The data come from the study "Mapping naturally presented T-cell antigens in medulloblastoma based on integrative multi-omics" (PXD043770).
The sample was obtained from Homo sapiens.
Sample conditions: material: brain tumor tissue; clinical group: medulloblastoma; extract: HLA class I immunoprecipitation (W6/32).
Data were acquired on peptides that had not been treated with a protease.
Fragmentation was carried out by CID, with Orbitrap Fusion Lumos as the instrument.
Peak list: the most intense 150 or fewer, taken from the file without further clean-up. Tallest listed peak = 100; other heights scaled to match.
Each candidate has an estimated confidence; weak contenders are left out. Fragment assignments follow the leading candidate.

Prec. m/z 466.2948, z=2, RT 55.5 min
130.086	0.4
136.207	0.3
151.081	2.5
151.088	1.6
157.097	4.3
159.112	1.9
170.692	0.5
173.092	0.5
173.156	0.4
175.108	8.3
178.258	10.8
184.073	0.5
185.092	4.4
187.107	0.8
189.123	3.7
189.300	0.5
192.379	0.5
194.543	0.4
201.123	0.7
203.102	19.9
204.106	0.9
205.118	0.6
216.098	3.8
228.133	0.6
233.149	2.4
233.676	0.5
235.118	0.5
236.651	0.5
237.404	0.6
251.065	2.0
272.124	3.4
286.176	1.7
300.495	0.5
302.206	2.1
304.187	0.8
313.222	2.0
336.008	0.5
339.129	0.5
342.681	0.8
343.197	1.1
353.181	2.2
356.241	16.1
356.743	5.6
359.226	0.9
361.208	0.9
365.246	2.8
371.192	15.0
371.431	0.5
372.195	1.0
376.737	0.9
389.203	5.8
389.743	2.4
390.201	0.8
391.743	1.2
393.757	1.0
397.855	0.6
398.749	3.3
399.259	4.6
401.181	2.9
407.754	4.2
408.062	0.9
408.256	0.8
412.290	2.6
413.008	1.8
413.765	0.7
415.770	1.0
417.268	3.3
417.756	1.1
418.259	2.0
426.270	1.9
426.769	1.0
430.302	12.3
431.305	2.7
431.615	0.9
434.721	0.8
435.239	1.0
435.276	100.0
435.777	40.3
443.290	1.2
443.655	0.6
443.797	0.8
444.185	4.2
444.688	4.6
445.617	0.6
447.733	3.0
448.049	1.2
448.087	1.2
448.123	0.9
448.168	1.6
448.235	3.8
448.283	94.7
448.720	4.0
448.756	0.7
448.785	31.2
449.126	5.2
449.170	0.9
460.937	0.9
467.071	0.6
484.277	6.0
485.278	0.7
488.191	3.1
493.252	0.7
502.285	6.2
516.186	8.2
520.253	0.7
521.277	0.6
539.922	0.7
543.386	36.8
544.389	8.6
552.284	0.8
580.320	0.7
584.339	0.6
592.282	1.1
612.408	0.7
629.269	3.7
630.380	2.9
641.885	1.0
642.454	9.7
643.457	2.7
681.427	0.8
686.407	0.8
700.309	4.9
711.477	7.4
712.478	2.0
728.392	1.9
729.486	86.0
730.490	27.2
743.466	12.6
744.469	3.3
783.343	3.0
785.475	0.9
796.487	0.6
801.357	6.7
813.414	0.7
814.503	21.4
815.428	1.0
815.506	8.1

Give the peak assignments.
159.112 (internal SV-CO); 175.108 (a2); 185.092 (b2-H2O); 187.107 (internal SV); 189.123 (y2); 203.102 (b2); 204.106 (b2 isotope); 272.124 (b3-H2O); 302.206 (y3); 313.222 (internal KIA); 356.241 (y7-H2O^2+); 356.743 (y7-H2O^2+ isotope); 361.208 (a4); 365.246 (y7^2+); 371.192 (b4-H2O); 372.195 (b4-H2O isotope); 389.203 (b4); 398.749 (b8-H2O^2+); 407.754 (b8^2+); 408.256 (b8^2+ isotope); 412.290 (y4-H2O); 415.770 (y8^2+); 430.302 (y4); 431.305 (y4 isotope); 484.277 (b5-H2O); 485.278 (b5-H2O isotope); 502.285 (b5); 543.386 (y5); 544.389 (y5 isotope); 630.380 (b6); 642.454 (y6); 643.457 (y6 isotope); 711.477 (y7-H2O); 712.478 (y7-H2O isotope); 729.486 (y7); 730.490 (y7 isotope); 743.466 (b7); 744.469 (b7 isotope); 796.487 (b8-H2O); 814.503 (b8); 815.506 (b8 isotope)

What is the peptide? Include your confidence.
TTSVIKIAV
Certainty: near certain, 99%
Lower-ranked matches: none close

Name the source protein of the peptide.
116 kDa U5 small nuclear ribonucleoprotein component (EFTUD2, Q15029), residues 584 to 592.